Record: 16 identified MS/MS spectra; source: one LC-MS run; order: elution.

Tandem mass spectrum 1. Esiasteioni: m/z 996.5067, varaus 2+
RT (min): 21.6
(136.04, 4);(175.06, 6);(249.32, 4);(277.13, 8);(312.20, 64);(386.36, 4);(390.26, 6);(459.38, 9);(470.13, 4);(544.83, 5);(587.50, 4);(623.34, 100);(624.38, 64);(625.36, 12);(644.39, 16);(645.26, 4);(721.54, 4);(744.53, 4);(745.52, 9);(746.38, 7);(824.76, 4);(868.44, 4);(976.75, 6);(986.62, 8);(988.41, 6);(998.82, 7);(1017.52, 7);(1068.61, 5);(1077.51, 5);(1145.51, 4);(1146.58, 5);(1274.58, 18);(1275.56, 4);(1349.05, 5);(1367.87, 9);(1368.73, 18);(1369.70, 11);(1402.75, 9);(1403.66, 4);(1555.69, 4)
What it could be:
  YLLSLKEKEEDSSGHTR (99%)
Fragment matches:
* 1274.58 = y11
* 644.39 = y6
* 1402.75 = y12
* 459.38 = b4-H2O
* 277.13 = b2
* 1017.52 = y9
* 390.26 = b3
* 175.06 = y1
* 249.32 = a2
* 1145.51 = y10
* 1275.56 = y11 isotope
* 1403.66 = y12 isotope
* 645.26 = y6 isotope

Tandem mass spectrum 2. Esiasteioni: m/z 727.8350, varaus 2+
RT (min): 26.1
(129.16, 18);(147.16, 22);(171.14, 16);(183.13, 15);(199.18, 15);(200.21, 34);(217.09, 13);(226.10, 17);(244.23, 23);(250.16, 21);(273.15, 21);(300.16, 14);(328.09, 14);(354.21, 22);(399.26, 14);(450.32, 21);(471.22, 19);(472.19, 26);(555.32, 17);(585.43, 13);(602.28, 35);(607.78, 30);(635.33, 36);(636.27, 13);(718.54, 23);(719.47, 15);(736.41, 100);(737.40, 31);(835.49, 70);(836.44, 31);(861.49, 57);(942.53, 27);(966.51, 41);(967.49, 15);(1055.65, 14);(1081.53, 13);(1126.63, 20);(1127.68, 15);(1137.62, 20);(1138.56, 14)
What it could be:
  ESTGNMVTGQTVCK (90%)
Fragment matches:
* 736.41 = y7
* 835.49 = y8
* 966.51 = y9
* 635.33 = y6
* 602.28 = b6-H2O
* 737.40 = y7 isotope
* 836.44 = y8 isotope
* 472.19 = b5-NH3
* 147.16 = y1
* 450.32 = y4
* 250.16 = y2
* 1137.62 = y11
* 471.22 = b5-H2O
* 129.16 = y1-H2O
* 967.49 = y9 isotope
* 199.18 = b2-H2O
* 300.16 = b3-H2O
* 1138.56 = y11 isotope
* 636.27 = y6 isotope
* 217.09 = b2

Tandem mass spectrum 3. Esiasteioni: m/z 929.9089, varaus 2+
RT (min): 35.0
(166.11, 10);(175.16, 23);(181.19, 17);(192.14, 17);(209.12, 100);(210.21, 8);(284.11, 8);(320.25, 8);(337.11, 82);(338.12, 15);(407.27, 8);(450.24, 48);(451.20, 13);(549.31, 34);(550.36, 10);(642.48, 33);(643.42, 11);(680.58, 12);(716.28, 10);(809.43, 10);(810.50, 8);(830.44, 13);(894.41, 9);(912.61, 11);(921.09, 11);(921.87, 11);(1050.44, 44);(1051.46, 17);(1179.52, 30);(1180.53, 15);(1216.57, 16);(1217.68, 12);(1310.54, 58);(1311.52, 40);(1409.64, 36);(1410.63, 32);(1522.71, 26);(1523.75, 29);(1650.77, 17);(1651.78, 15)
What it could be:
  AHQLVMEGYNWCHDR (90%)
Fragment matches:
* 209.12 = b2
* 337.11 = b3
* 1310.54 = y10
* 450.24 = b4
* 1050.44 = y8
* 1311.52 = y10 isotope
* 1409.64 = y11
* 549.31 = b5
* 1410.63 = y11 isotope
* 1179.52 = y9
* 1523.75 = y12 isotope
* 1522.71 = y12
* 175.16 = y1
* 1051.46 = y8 isotope
* 1650.77 = y13
* 181.19 = a2
* 192.14 = b2-NH3
* 1651.78 = y13 isotope
* 1180.53 = y9 isotope
* 830.44 = y6
* 451.20 = b4 isotope
* 680.58 = b6
* 921.09 = p-H2O^2+
* 716.28 = y5
* 550.36 = b5 isotope
* 809.43 = b7
* 894.41 = y14^2+
* 320.25 = b3-NH3

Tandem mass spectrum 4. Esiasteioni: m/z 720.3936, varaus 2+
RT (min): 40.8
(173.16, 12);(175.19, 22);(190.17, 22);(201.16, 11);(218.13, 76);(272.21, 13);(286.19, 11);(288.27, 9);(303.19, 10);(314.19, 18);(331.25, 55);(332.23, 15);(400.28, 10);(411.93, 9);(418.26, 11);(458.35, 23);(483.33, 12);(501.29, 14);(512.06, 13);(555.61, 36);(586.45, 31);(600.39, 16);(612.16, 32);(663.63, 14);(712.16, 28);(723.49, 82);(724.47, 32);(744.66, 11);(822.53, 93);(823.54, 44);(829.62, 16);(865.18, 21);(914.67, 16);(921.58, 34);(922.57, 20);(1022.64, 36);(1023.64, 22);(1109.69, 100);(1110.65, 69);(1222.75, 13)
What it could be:
  NCISTVVHQGLIR (90%)
Fragment matches:
* 1109.69 = y10
* 822.53 = y7
* 723.49 = y6
* 218.13 = b2
* 1110.65 = y10 isotope
* 331.25 = b3
* 823.54 = y7 isotope
* 1022.64 = y9
* 555.61 = y10^2+
* 921.58 = y8
* 612.16 = y11^2+
* 724.47 = y6 isotope
* 586.45 = y5
* 458.35 = y4
* 190.17 = a2
* 175.19 = y1
* 1023.64 = y9 isotope
* 922.57 = y8 isotope
* 314.19 = b3-NH3
* 600.39 = b6-H2O
* 663.63 = y12^2+
* 501.29 = b5-H2O
* 1222.75 = y11
* 512.06 = y9^2+
* 418.26 = b4
* 201.16 = b2-NH3
* 303.19 = a3
* 400.28 = b4-H2O
* 411.93 = y7^2+
* 288.27 = y2

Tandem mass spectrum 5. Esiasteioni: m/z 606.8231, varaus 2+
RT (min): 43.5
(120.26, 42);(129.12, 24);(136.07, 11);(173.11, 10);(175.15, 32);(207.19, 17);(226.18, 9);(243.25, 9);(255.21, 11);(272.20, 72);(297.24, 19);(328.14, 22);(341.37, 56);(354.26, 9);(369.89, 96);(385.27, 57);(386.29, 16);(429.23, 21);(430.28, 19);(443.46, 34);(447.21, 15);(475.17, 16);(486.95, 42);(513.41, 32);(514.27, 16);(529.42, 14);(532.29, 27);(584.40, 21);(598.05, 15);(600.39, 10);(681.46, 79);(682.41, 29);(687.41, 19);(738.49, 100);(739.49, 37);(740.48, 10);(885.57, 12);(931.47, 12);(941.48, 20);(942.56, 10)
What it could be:
  (-17.03)-QESFGPAKLPR (99%)
Fragment matches:
* 738.49 = y7
* 369.89 = y7^2+
* 681.46 = y6
* 272.20 = y2
* 385.27 = y3
* 341.37 = y6^2+
* 486.95 = y9^2+
* 120.26 = immonium F
* 739.49 = y7 isotope
* 443.46 = y8^2+
* 513.41 = y4
* 175.15 = y1
* 682.41 = y6 isotope
* 532.29 = b5
* 328.14 = b3
* 584.40 = y5
* 941.48 = b9
* 386.29 = y3 isotope
* 475.17 = b4
* 447.21 = a4
* 598.05 = p-H2O^2+
* 885.57 = y8
* 255.21 = y2-NH3
* 942.56 = b9 isotope

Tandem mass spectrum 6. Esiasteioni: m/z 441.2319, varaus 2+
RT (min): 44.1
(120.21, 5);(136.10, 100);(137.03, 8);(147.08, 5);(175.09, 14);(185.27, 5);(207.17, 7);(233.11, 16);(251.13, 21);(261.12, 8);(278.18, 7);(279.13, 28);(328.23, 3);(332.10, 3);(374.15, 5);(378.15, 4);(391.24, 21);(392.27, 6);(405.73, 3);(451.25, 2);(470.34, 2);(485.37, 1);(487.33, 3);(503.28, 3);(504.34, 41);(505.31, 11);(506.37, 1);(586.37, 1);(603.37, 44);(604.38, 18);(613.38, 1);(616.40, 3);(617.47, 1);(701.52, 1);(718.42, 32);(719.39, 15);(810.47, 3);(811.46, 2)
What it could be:
  YDVLICR (90%)
Fragment matches:
* 603.37 = y5
* 504.34 = y4
* 718.42 = y6
* 279.13 = b2
* 391.24 = y3
* 251.13 = a2
* 604.38 = b5
* 719.39 = y6 isotope
* 175.09 = y1
* 505.31 = y4 isotope
* 261.12 = b2-H2O or y2-NH3
* 278.18 = y2
* 392.27 = y3 isotope
* 374.15 = y3-NH3
* 378.15 = b3
* 487.33 = y4-NH3

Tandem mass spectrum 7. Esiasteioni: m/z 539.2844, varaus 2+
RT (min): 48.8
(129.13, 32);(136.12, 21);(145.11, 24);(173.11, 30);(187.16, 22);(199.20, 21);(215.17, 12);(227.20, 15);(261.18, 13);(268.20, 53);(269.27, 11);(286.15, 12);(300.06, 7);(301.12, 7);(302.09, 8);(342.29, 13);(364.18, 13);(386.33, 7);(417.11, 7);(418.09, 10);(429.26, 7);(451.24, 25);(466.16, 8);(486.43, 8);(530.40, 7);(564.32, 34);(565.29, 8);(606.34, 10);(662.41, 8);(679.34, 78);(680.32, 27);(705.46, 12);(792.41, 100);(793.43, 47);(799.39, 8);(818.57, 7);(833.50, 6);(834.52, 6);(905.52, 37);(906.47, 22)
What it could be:
  ATILDLSCNK (90%)
Fragment matches:
* 792.41 = y7
* 679.34 = y6
* 268.20 = b3-H2O
* 793.43 = y7 isotope
* 905.52 = y8
* 564.32 = y5
* 129.13 = y1-H2O
* 173.11 = b2
* 680.32 = y6 isotope
* 451.24 = y4
* 145.11 = a2
* 906.47 = y8 isotope
* 261.18 = y2
* 364.18 = y3
* 286.15 = b3
* 799.39 = b8-H2O
* 565.29 = y5 isotope
* 486.43 = a5
* 530.40 = p-H2O^2+

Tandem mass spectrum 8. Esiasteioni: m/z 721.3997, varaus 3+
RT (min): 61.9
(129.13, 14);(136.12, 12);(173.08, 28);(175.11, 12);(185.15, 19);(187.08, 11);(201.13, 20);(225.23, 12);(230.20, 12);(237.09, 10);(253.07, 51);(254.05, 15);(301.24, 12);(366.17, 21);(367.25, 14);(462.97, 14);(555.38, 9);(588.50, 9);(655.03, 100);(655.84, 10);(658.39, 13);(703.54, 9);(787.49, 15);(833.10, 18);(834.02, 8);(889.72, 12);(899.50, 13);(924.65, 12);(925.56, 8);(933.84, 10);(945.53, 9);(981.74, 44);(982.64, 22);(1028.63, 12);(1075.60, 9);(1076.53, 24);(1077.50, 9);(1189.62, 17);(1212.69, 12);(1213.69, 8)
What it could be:
  AEPSLKEQILEHESLGLLR (90%)
Fragment matches:
* 655.03 = y17^3+
* 981.74 = y17^2+
* 173.08 = a2
* 201.13 = b2
* 833.10 = y14^2+
* 787.49 = y7
* 462.97 = y8^2+
* 658.39 = y6
* 889.72 = y15^2+
* 924.65 = y8 or y16-NH3^2+
* 175.11 = y1
* 555.38 = b10^2+

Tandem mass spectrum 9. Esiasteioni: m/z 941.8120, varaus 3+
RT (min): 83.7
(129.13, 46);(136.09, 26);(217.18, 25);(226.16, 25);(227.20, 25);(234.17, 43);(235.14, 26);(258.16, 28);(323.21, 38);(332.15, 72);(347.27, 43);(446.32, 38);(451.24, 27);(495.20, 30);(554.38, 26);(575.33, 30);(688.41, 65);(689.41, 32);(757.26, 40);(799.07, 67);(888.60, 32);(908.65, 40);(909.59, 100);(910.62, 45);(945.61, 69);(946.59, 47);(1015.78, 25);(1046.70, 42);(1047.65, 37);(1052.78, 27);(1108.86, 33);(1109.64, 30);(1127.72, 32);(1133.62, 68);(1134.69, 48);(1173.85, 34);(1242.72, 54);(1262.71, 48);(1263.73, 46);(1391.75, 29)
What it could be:
  ICDFENASKPQSIQESTGSIIEVLSK (90%)
Fragment matches:
* 332.15 = b3
* 945.61 = y9
* 1133.62 = y11
* 688.41 = y6
* 1262.71 = y12
* 1134.69 = y11 isotope
* 946.59 = y9 isotope
* 129.13 = y1-H2O
* 1263.73 = y12 isotope
* 347.27 = y3
* 234.17 = y2
* 1046.70 = y10
* 908.65 = y17^2+
* 446.32 = y4
* 1108.86 = y21^2+
* 888.60 = y8
* 689.41 = y6 isotope
* 575.33 = y5
* 451.24 = a4
* 1015.78 = y19^2+
* 217.18 = b2 or y2-NH3

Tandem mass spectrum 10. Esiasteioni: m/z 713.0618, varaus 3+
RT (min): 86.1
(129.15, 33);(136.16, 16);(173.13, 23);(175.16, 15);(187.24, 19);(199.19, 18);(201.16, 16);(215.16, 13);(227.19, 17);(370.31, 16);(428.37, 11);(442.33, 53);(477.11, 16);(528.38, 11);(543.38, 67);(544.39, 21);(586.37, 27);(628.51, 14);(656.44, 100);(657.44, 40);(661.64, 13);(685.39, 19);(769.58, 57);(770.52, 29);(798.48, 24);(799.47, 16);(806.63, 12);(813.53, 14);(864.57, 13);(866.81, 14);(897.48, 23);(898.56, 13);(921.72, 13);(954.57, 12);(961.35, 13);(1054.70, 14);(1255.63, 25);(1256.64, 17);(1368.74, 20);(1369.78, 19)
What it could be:
  KQLPDCIVGEDGLILTPLGR (90%)
Fragment matches:
* 656.44 = y6
* 543.38 = y5
* 769.58 = y7
* 442.33 = y4
* 657.44 = y6 isotope
* 129.15 = b2^2+
* 1255.63 = b12
* 798.48 = b7
* 173.13 = y3^2+
* 544.39 = y5 isotope
* 1368.74 = b13
* 1369.78 = b13 isotope
* 685.39 = b6
* 1256.64 = b12 isotope
* 370.31 = b3
* 175.16 = y1
* 1054.70 = y10
* 628.51 = b12^2+
* 864.57 = y8-H2O
* 921.72 = y9-H2O
* 215.16 = y2-NH3
* 661.64 = y13-H2O^2+
* 954.57 = b9

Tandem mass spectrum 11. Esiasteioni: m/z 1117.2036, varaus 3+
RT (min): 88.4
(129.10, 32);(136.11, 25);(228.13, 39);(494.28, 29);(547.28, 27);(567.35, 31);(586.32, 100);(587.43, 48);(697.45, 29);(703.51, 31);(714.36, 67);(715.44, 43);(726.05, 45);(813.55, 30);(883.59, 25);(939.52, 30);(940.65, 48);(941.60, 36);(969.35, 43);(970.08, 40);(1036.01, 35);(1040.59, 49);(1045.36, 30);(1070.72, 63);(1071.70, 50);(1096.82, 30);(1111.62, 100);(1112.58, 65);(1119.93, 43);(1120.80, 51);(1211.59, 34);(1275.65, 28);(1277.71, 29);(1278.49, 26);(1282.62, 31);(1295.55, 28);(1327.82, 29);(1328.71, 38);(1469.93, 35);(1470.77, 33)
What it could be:
  AGVLAGHDNRVSCLGVTDDGMAVATGSWDSFLK (90%)
Fragment matches:
* 1111.62 = y10
* 714.36 = b22^3+
* 1112.58 = y10 isotope
* 1070.72 = b22^2+
* 1040.59 = y9
* 726.05 = b15^2+
* 1119.93 = b23^2+
* 969.35 = b20^2+
* 228.13 = b3
* 1469.93 = y28^2+
* 129.10 = b2
* 939.52 = y8
* 697.45 = b14^2+
* 494.28 = y4
* 883.59 = b18^2+

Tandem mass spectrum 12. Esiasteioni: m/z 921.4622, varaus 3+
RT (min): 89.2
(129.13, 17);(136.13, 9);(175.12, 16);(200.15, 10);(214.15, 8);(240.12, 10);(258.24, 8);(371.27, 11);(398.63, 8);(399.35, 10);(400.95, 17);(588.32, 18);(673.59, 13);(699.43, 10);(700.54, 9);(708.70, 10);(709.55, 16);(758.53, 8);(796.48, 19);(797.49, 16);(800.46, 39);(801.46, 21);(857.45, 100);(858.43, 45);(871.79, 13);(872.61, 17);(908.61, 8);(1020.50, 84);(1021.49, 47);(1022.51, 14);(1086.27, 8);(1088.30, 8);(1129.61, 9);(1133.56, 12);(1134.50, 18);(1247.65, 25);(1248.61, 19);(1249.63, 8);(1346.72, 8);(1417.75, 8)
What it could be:
  EKITAQSIEELCAVNLYGPDAQVDR (90%)
Fragment matches:
* 857.45 = y8
* 1020.50 = y9
* 1021.49 = y9 isotope
* 858.43 = y8 isotope
* 800.46 = y7
* 1247.65 = y11
* 801.46 = y7 isotope
* 1248.61 = y11 isotope
* 588.32 = y5
* 400.95 = y7^2+
* 709.55 = y13^2+
* 175.12 = y1
* 673.59 = b12^2+
* 1133.56 = y10
* 371.27 = b3
* 240.12 = b2-H2O
* 1129.61 = b10
* 136.13 = immonium Y
* 758.53 = b7 or b14^2+
* 1417.75 = y13
* 1346.72 = y12
* 1088.30 = b20^2+
* 258.24 = b2

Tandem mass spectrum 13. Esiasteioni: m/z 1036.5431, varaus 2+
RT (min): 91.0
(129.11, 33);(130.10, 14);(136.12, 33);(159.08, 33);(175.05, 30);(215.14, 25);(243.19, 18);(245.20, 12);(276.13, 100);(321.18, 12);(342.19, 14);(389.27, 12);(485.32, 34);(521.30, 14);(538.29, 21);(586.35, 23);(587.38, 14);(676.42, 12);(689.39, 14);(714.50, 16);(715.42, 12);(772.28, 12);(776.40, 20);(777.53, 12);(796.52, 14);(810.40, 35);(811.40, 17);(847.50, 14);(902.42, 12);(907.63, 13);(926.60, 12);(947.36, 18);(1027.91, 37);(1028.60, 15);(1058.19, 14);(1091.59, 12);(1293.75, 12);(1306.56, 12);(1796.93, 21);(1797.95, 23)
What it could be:
  HREDVLSLLETFQLDTR (90%)
Fragment matches:
* 276.13 = y2
* 1027.91 = p-H2O^2+
* 175.05 = y1
* 1797.95 = b15 isotope
* 1796.93 = b15
* 538.29 = b4
* 521.30 = b4-NH3
* 1293.75 = b11

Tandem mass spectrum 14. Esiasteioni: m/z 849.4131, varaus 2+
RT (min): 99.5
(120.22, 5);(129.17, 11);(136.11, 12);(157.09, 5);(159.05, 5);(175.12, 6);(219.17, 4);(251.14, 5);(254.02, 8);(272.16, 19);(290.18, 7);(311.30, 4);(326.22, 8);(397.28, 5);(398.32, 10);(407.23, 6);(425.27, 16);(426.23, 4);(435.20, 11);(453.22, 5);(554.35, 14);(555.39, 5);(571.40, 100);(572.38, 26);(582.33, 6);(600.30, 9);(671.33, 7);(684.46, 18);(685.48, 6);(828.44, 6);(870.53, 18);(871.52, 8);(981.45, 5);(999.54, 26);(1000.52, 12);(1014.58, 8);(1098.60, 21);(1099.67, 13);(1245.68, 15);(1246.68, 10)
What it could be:
  KWSNSQPADLAHMGR (90%)
Fragment matches:
* 571.40 = y5
* 572.38 = y5 isotope
* 684.46 = y6
* 870.53 = y8
* 554.35 = y5-NH3
* 871.52 = y8 isotope
* 1014.58 = b9
* 828.44 = b7
* 175.12 = y1
* 685.48 = y6 isotope
* 157.09 = y1-H2O
* 555.39 = y5-NH3 isotope
* 159.05 = immonium W

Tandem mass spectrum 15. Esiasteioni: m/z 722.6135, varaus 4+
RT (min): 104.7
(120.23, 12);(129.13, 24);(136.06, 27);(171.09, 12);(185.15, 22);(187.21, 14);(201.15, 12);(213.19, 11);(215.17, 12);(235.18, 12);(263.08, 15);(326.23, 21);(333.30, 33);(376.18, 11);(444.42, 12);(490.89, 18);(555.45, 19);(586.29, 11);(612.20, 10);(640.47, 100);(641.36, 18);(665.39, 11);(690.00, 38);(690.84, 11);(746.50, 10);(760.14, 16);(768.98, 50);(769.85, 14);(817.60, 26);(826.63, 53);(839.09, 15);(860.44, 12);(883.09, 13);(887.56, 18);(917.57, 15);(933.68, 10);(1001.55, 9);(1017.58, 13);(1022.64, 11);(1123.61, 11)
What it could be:
  FDLLKELYTLDGTVGIECPDYRGNR (90%)
Fragment matches:
* 640.47 = y11^2+
* 826.63 = y15^2+
* 768.98 = y14^2+
* 690.00 = y12^2+
* 333.30 = y5^2+
* 136.06 = immonium Y
* 817.60 = y15-H2O^2+
* 555.45 = y9^2+
* 490.89 = y8^2+
* 263.08 = b2
* 883.09 = y16^2+
* 120.23 = immonium F
* 860.44 = y7-NH3
* 235.18 = a2
* 1022.64 = b8
* 665.39 = y5
* 376.18 = b3
* 1123.61 = b9
* 746.50 = b6
* 933.68 = y17^2+

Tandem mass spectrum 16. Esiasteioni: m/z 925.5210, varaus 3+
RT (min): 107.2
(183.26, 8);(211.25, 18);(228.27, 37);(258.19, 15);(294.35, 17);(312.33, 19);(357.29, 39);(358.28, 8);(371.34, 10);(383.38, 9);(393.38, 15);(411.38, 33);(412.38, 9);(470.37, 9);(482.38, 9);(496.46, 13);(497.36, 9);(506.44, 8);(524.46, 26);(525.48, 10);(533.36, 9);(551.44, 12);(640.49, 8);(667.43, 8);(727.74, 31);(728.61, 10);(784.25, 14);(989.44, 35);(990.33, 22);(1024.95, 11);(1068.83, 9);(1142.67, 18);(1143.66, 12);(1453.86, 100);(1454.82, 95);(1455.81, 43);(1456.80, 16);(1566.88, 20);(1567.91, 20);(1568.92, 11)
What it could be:
  VQELGLSAPLTVLPTITCGHTIEILR (90%)
Fragment matches:
* 1453.86 = y13
* 1454.82 = y13 isotope
* 357.29 = b3
* 228.27 = b2
* 989.44 = y18^2+
* 727.74 = y13^2+
* 1566.88 = y14
* 1567.91 = y14 isotope
* 211.25 = b2-NH3
* 1142.67 = y10
* 784.25 = y14^2+
* 1143.66 = y10 isotope
* 1024.95 = y19^2+
* 383.38 = y3-H2O
* 470.37 = b4
* 358.28 = b3 isotope
* 640.49 = b6

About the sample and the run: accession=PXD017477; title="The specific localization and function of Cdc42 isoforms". The biological material was derived from Homo sapiens. The study asks whether the two splice isoforms of CDC42, the ubiquitous (CDC42u) and the brain isoform (CDC42b), bind different partners. GFP-tagged constitutively active forms of each isoform, and a GFP-only control, were expressed in HEK cells and pulled down with GFP-Trap beads. Co-precipitated proteins were identified by LC-MS/MS with 4 replicates per condition. Conditions of this sample: strain: HEK; material: cell lysate; extract: GFP-Trap immunoprecipitation, on-bead trypsin/LysC digest; time: 2 days after transfection. The digesting enzyme was trypsin. Fragmentation by HCD; spectra measured on Orbitrap Fusion. MS2 resolution: low (0.5 m/z tolerance).